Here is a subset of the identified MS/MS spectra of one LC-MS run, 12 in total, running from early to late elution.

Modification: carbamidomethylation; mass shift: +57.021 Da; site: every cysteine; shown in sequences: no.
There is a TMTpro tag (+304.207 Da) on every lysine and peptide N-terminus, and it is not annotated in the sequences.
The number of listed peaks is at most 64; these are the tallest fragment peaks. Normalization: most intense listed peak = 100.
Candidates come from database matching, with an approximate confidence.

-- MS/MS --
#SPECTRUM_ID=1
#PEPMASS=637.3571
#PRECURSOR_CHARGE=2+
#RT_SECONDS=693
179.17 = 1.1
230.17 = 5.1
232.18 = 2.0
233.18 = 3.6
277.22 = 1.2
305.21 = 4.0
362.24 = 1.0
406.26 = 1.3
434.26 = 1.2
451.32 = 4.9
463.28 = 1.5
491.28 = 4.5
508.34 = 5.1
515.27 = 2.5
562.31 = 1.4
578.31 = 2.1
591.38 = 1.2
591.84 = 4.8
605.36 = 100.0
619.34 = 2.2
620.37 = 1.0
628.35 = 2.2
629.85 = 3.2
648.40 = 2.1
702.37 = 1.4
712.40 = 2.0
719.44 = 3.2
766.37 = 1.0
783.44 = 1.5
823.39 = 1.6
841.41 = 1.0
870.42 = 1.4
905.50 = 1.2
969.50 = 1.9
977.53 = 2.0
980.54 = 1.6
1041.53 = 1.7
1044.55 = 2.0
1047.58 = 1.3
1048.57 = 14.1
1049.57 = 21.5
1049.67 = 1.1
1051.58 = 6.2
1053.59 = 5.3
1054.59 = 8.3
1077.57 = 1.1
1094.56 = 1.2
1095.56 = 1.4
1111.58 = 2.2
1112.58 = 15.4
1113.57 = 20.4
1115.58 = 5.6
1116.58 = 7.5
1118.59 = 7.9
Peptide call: GEAGM(ox)GK
Confidence: 0.90
Peak labels: whole tag at 305.21; b1 at 362.24; y1 at 451.32; a2 at 463.28; b2 at 491.28; y2 at 508.34; b3 at 562.31; y3-CH4SO at 591.38; precursor-CH4SO(2+) at 605.36; b4 at 619.34; precursor-H2O(2+) at 628.35; y4-CH4SO at 648.40; b5-CH4SO at 702.37; y4 at 712.40; y5-CH4SO at 719.44; b5 at 766.37; y5 at 783.44; b6 at 823.39

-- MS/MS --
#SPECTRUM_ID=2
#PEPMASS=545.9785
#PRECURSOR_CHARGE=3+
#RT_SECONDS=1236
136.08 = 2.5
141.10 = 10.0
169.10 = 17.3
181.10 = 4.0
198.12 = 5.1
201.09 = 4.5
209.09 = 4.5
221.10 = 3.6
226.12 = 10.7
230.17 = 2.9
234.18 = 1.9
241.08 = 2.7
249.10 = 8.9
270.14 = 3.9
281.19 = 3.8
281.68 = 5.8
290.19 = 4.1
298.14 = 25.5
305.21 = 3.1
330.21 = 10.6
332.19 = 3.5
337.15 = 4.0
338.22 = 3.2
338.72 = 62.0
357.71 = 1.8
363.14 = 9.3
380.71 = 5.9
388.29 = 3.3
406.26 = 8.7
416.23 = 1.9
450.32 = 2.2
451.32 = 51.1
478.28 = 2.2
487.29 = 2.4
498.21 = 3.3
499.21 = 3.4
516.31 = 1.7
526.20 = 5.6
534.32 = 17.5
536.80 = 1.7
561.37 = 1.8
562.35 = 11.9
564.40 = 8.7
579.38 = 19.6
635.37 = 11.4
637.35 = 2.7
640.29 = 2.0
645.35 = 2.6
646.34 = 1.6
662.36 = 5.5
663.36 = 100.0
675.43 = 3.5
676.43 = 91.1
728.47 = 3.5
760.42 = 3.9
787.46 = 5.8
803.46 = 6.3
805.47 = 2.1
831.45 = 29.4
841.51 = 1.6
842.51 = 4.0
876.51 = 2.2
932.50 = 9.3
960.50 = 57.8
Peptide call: TQEPAEPQK
Confidence: 0.99
Peak labels: int. PA-CO at 141.10; int. PA at 169.10; int. PQ-CO at 198.12; int. AE at 201.09; int. PQ at 226.12; y2-NH3(2+) at 281.68; y2(2+) at 290.19; int. EPA at 298.14; whole tag at 305.21; y3-NH3(2+) at 330.21; y3(2+) at 338.72; b1 at 406.26; y1 at 451.32; y6-H2O(2+) at 478.28; y6(2+) at 487.29; b2-H2O at 516.31; b2 at 534.32; y2-H2O at 561.37; y2-NH3 at 562.35; y2 at 579.38; a3 at 635.37; b3-H2O at 645.35; b3-NH3 at 646.34; b3 at 663.36; y3 at 676.43; b4 at 760.42; y4-H2O at 787.46; a5 at 803.46; y4 at 805.47; b5 at 831.45; y5 at 876.51; a6 at 932.50; b6 at 960.50

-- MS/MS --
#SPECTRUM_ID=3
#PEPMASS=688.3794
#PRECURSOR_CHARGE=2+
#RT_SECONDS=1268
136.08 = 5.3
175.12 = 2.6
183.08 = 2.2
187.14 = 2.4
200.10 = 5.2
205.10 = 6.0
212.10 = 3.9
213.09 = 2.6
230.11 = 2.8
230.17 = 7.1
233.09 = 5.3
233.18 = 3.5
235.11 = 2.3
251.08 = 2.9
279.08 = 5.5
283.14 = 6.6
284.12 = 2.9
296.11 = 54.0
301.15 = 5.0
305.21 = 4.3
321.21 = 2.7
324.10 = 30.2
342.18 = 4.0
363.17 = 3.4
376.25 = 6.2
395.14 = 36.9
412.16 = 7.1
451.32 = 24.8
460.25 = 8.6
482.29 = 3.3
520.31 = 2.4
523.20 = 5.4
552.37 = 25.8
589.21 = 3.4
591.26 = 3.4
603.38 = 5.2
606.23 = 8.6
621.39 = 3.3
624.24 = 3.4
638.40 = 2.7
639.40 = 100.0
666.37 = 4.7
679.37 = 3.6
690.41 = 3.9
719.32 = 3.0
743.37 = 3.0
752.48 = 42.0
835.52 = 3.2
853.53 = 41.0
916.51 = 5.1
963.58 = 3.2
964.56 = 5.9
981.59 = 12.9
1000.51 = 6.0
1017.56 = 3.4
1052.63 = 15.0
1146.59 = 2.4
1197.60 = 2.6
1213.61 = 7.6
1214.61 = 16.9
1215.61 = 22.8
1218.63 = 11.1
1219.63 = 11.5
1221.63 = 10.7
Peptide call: AGSLGPETPSR
Confidence: 0.90
Peak labels: y1 at 175.12; whole tag at 305.21; y3-NH3 at 342.18; b1 at 376.25; y4 at 460.25; b3 at 520.31; b5 at 690.41; y7 at 743.37; b7 at 916.51; y10 at 1000.51; b8 at 1017.56

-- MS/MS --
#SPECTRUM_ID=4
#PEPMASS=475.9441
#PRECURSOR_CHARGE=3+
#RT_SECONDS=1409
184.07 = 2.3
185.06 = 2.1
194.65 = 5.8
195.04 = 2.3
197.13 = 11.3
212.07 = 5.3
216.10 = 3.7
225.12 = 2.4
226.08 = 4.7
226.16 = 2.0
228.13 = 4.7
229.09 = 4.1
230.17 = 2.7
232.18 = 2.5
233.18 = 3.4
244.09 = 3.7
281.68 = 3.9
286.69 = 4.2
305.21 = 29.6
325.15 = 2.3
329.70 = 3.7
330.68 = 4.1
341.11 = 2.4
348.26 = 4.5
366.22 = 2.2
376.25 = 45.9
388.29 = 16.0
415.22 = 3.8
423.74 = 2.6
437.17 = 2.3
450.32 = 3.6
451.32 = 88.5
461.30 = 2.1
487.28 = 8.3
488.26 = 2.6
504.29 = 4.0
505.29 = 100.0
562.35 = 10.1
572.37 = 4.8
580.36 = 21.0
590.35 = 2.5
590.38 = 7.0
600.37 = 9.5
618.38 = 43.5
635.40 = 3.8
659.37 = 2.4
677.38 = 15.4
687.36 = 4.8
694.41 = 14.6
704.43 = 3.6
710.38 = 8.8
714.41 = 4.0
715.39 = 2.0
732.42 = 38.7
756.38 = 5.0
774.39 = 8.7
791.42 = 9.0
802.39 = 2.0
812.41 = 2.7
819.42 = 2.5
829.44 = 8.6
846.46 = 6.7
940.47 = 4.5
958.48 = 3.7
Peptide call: AELNNEK
Confidence: 0.99
Peak labels: int. NE-CO at 216.10; int. NE-H2O at 226.08; y1(2+) at 226.16; int. LN at 228.13; int. NN at 229.09; int. NE at 244.09; y2-H2O(2+) at 281.68; whole tag at 305.21; a1 at 348.26; b1 at 376.25; y1 at 451.32; b2-H2O at 487.28; b2 at 505.29; y2-H2O at 562.35; y2 at 580.36; a3 at 590.38; b3-H2O at 600.37; b3 at 618.38; y3-NH3 at 677.38; y3 at 694.41; a4 at 704.43; b4-H2O at 714.41; b4-NH3 at 715.39; b4 at 732.42; y4-NH3 at 791.42; b5-NH3 at 829.44; b5 at 846.46; b6-NH3 at 958.48

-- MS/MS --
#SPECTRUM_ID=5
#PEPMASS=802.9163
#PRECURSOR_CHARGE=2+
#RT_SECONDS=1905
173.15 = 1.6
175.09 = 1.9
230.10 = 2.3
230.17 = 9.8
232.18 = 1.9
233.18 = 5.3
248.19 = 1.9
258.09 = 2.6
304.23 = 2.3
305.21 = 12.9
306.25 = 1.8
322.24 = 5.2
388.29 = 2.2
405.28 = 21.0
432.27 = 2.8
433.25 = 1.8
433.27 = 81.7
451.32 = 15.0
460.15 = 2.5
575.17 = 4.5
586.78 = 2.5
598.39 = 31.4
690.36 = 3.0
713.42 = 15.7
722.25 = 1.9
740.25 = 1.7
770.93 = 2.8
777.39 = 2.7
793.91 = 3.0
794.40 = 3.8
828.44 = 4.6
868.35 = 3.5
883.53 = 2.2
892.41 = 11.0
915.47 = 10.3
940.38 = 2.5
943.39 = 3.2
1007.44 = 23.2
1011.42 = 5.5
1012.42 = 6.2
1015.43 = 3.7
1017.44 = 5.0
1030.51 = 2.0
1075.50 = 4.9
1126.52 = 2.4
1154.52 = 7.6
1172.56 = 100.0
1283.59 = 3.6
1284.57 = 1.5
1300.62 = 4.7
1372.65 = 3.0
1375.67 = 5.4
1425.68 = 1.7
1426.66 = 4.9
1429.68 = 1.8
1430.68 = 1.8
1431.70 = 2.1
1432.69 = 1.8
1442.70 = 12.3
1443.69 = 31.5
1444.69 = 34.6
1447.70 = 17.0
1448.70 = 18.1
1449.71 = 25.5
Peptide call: QPCSDDFK
Confidence: 0.99
Peak labels: int. PC-CO at 230.10; int. PC at 258.09; whole tag at 305.21; a1 at 405.28; b1 at 433.27; y1 at 451.32; int. PCSD at 460.15; int. PCSDD at 575.17; y7(2+) at 586.78; y2 at 598.39; b3 at 690.36; y3 at 713.42; int. PCSDDF at 722.25; b4 at 777.39; precursor-H2O(2+) at 793.91; precursor-NH3(2+) at 794.40; y4 at 828.44; b5 at 892.41; y5 at 915.47; b6 at 1007.44; y6 at 1075.50; a7 at 1126.52; b7 at 1154.52; y7 at 1172.56

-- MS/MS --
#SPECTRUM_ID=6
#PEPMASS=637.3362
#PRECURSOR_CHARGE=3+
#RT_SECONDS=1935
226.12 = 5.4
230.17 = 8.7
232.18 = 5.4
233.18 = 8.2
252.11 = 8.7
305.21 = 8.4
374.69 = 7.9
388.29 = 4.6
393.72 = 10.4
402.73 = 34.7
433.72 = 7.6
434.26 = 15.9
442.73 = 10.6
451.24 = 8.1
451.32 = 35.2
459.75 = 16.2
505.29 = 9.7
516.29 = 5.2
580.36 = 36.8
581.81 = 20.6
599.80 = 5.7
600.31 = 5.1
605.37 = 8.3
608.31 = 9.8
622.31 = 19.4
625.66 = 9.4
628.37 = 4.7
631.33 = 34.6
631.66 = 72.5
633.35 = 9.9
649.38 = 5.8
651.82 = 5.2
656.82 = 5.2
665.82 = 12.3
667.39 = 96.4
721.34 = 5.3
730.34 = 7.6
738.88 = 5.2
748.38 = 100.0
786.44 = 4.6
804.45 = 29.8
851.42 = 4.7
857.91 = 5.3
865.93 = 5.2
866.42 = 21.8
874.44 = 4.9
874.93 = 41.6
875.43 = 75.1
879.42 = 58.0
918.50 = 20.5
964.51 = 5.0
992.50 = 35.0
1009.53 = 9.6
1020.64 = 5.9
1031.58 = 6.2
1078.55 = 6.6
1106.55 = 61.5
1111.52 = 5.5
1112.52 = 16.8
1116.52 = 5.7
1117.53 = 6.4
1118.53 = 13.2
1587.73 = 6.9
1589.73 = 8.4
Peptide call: EAQDMLNHSEK
Confidence: 0.99
Peak labels: int. NH at 252.11; whole tag at 305.21; y4-H2O(2+) at 393.72; y4(2+) at 402.73; b1 at 434.26; y5-NH3(2+) at 451.24; y1 at 451.32; y5(2+) at 459.75; b2 at 505.29; y6(2+) at 516.29; y2 at 580.36; y7(2+) at 581.81; b8(2+) at 622.31; precursor-H2O(3+) at 631.33; precursor-NH3(3+) at 631.66; b3 at 633.35; y3-H2O at 649.38; b9-H2O(2+) at 656.82; b9(2+) at 665.82; y3 at 667.39; b10-H2O(2+) at 721.34; b10(2+) at 730.34; y10(2+) at 738.88; b4 at 748.38; y4-H2O at 786.44; y4 at 804.45; a5 at 851.42; b5 at 879.42; y5 at 918.50; a6 at 964.51; b6 at 992.50; y6 at 1031.58; a7 at 1078.55; b7 at 1106.55

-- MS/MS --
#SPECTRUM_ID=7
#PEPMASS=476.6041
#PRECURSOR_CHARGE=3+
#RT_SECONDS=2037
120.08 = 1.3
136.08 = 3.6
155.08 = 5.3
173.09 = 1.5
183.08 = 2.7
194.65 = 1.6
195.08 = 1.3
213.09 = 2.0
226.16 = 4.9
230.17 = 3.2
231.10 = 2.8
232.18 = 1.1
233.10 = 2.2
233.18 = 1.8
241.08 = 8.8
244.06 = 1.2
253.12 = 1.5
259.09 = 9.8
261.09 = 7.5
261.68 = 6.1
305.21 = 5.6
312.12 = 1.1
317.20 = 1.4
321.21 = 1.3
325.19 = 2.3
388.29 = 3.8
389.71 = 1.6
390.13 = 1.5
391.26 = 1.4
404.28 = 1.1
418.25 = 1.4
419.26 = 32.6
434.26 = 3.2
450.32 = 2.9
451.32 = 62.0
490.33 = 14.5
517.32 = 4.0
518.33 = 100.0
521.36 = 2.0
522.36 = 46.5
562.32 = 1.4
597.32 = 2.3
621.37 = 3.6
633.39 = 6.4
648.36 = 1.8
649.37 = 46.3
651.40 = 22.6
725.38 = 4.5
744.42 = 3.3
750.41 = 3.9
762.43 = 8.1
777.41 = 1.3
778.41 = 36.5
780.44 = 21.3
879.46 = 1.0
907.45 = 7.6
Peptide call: NTQEEAK
Confidence: 0.95
Peak labels: y1(2+) at 226.16; int. EE-CO at 231.10; int. EE-H2O at 241.08; int. EE at 259.09; y2(2+) at 261.68; whole tag at 305.21; y3-H2O(2+) at 317.20; a1 at 391.26; b1 at 419.26; y1 at 451.32; y2 at 522.36; y3-H2O at 633.39; b3 at 648.36; y3 at 651.40; y4-H2O at 762.43; b4 at 777.41; y4 at 780.44

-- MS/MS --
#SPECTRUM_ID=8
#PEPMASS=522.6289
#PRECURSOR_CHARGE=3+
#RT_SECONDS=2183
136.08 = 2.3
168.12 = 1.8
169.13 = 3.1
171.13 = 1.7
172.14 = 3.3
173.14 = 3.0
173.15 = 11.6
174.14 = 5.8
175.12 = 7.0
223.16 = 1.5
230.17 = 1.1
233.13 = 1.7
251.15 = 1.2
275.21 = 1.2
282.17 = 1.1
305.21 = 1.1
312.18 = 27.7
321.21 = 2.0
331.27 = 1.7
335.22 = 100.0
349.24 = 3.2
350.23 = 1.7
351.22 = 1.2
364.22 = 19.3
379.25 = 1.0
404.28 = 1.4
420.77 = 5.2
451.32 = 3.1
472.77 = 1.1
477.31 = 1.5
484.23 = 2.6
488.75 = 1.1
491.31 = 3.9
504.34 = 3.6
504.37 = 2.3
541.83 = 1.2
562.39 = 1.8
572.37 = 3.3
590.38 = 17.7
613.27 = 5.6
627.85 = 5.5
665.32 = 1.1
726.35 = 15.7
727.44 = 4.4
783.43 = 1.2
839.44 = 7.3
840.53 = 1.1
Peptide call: VSVHIIEGDHR
Confidence: 0.99
Peak labels: y1 at 175.12; int. HI-CO at 223.16; int. HI at 251.15; whole tag at 305.21; y2 at 312.18; b4(2+) at 364.22; b1 at 404.28; b5(2+) at 420.77; b6(2+) at 477.31; y4 at 484.23; y8(2+) at 488.75; b2 at 491.31; b7(2+) at 541.83; a3 at 562.39; b3-H2O at 572.37; b3 at 590.38; y5 at 613.27; b9(2+) at 627.85; y6 at 726.35; b4 at 727.44; y7 at 839.44; b5 at 840.53

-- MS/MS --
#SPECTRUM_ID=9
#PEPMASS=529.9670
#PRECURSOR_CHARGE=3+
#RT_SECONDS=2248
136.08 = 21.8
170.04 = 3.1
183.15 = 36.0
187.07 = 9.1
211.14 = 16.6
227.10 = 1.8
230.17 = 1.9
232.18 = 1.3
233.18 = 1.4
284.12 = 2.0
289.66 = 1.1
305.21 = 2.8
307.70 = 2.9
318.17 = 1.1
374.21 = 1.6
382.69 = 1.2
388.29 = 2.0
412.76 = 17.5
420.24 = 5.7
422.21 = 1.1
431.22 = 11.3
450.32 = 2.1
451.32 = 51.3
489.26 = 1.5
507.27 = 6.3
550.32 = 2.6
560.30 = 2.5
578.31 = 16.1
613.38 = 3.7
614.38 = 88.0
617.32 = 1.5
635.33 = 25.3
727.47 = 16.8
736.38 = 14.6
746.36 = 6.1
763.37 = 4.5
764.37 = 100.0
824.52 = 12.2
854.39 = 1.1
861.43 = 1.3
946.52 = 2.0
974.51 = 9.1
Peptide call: DSAGEPLYK
Confidence: 0.99
Peak labels: immonium Y at 136.08; int. PL-CO at 183.15; int. GE at 187.07; int. PL at 211.14; int. EP at 227.10; int. GEP at 284.12; whole tag at 305.21; y2(2+) at 307.70; int. PLY at 374.21; y4(2+) at 412.76; b1 at 420.24; y1 at 451.32; b2-H2O at 489.26; b2 at 507.27; a3 at 550.32; b3-H2O at 560.30; b3 at 578.31; y2 at 614.38; b4-H2O at 617.32; b4 at 635.33; y3 at 727.47; a5 at 736.38; b5-H2O at 746.36; b5 at 764.37; y4 at 824.52; b6 at 861.43; a7 at 946.52; b7 at 974.51

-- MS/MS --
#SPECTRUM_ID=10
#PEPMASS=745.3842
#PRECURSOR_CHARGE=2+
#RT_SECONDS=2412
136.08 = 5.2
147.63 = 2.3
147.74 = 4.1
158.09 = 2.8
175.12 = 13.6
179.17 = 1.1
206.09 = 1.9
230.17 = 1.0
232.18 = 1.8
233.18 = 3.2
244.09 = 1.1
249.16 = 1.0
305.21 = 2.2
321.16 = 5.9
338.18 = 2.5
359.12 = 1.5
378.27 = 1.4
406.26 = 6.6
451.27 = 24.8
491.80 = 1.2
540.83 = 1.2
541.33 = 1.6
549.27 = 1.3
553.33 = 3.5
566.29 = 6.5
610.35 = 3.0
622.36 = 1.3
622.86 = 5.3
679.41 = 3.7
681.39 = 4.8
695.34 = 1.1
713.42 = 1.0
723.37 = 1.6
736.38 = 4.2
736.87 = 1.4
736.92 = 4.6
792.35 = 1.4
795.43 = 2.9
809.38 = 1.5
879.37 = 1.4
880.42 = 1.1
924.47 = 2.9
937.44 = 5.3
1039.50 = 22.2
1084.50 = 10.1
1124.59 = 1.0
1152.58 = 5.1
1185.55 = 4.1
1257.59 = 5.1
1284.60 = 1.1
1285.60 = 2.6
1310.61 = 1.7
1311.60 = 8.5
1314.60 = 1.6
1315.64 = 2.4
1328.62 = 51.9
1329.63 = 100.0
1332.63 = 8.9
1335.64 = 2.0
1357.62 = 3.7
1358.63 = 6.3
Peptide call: TFGANEDIYR
Confidence: 0.99
Peak labels: immonium Y at 136.08; y1-NH3 at 158.09; y1 at 175.12; whole tag at 305.21; y2-NH3 at 321.16; y2 at 338.18; int. NED at 359.12; a1 at 378.27; b1 at 406.26; y3 at 451.27; y4-NH3 at 549.27; b2 at 553.33; y4 at 566.29; b3 at 610.35; b4 at 681.39; y5 at 695.34; precursor-H2O(2+) at 736.38; precursor-NH3(2+) at 736.87; y6-NH3 at 792.35; b5 at 795.43; y6 at 809.38; y7 at 880.42; b6 at 924.47; y8 at 937.44; b7 at 1039.50; y9 at 1084.50; a8 at 1124.59; b8 at 1152.58; b9 at 1315.64

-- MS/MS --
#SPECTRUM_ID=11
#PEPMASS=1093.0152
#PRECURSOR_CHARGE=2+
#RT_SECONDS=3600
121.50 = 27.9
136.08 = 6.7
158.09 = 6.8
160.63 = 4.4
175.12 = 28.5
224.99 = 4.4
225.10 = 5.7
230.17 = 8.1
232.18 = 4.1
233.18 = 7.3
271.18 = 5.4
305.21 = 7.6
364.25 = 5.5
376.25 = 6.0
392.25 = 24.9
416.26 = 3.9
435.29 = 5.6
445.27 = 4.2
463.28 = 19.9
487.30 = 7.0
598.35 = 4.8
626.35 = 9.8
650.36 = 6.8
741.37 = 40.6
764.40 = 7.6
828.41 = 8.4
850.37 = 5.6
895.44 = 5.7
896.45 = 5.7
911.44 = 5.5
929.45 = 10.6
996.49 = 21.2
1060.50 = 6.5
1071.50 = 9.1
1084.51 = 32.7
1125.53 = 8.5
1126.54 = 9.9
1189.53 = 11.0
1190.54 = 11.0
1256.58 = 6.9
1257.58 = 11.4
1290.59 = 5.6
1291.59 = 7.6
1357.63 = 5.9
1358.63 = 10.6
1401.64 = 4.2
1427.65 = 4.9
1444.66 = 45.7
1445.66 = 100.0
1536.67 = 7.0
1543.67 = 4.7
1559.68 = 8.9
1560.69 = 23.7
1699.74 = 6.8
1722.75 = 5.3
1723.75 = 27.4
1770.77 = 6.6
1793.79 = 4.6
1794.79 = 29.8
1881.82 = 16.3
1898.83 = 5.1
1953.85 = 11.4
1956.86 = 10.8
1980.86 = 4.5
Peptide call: SAYDSTMETMNYAQIR
Confidence: 0.99
Peak labels: immonium Y at 136.08; y1-NH3 at 158.09; y1 at 175.12; y2-NH3 at 271.18; whole tag at 305.21; a1 at 364.25; b1 at 392.25; y3 at 416.26; a2 at 435.29; b2-H2O at 445.27; b2 at 463.28; y4 at 487.30; a3 at 598.35; b3 at 626.35; y5 at 650.36; b4 at 741.37; y6 at 764.40; b5 at 828.41; y7 at 895.44; y7 13C at 896.45; b6-H2O at 911.44; b6 at 929.45; y8 at 996.49; b7 at 1060.50; precursor-NH3(2+) at 1084.51; y9 at 1125.53; y9 13C at 1126.54; b8 at 1189.53; b8 13C at 1190.54; y10 at 1256.58; b9 at 1290.59; b9 13C at 1291.59; y11 at 1357.63; y12 at 1444.66; y13 at 1559.68; y14 at 1722.75; y15 at 1793.79

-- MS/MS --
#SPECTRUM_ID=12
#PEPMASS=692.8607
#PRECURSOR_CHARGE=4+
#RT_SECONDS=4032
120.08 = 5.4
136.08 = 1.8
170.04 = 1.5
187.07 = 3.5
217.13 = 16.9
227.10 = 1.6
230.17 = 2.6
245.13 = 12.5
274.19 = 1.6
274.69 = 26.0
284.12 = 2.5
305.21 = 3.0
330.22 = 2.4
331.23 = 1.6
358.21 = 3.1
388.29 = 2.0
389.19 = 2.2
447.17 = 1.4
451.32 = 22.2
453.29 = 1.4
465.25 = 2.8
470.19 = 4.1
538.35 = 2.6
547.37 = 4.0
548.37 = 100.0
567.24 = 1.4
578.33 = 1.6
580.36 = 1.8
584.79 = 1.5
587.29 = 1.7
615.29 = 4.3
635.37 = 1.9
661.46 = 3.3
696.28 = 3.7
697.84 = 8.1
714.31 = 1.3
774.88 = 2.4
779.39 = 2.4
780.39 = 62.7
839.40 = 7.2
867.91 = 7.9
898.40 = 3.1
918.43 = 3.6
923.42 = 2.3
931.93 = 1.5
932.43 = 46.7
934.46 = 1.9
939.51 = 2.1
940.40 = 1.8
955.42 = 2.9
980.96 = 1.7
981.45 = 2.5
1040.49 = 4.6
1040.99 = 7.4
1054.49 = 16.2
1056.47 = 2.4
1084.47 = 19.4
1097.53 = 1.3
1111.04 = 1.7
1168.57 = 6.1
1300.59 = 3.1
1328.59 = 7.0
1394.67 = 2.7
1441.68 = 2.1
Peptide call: CLSDPGPHPEPGEGEPFIPK
Confidence: 0.99
Peak labels: immonium F at 120.08; int. GE at 187.07; int. PF-CO at 217.13; int. PE at 227.10; int. PF at 245.13; y2(2+) at 274.69; int. EPG at 284.12; whole tag at 305.21; y3(2+) at 331.23; int. PFI at 358.21; int. PGPH at 389.19; y1 at 451.32; y5(2+) at 453.29; b1 at 465.25; int. PGEGE at 470.19; y2 at 548.37; int. PEPGEG at 567.24; b2 at 578.33; b8(2+) at 584.79; int. PGPHPE at 615.29; y3 at 661.46; b10(2+) at 697.84; b12(2+) at 774.88; b4 at 780.39; b13(2+) at 839.40; b14(2+) at 867.91; b15-H2O(2+) at 923.42; b15(2+) at 932.43; b6 at 934.46; b16(2+) at 980.96; b16(2+) 13C at 981.45; b17(2+) at 1054.49; b18(2+) at 1111.04; b8 at 1168.57; b10 at 1394.67

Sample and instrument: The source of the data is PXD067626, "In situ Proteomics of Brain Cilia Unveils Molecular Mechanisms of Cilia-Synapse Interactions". Sample from Mus musculus. Sample details: extract: streptavidin-enriched biotinylated proteins; fraction: fraction 4. Proteins were digested with trypsin. Fragmentation mode: HCD.